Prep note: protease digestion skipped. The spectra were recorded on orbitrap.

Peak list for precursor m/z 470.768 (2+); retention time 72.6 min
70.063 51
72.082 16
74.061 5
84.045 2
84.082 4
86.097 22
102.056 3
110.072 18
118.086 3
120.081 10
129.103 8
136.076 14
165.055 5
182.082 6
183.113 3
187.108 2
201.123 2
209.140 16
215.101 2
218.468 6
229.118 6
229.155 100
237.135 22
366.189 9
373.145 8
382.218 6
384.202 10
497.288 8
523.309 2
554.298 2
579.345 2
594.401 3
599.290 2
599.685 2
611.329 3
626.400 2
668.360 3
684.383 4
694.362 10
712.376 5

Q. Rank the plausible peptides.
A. HVFIGGTPL (almost certain)

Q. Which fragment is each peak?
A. 70.063 P immonium; 72.082 V immonium; 74.061 T immonium; 86.097 L/I immonium; 110.072 H immonium; 120.081 F immonium; 209.140 a2; 229.155 y2; 237.135 b2; 366.189 b3-H2O; 384.202 b3; 497.288 b4; 554.298 b5; 611.329 b6; 684.383 a7; 694.362 b7-H2O; 712.376 b7

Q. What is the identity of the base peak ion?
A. It is y2 at m/z 229.155: the last 2 residues (PL), charge 1+.

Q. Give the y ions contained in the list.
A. y2.

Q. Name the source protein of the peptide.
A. Probable ATP-dependent RNA helicase DDX20 (DDX20, Q9UHI6), residues 163 to 171.

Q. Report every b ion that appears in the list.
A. b2, b3, b4, b5, b6 and b7.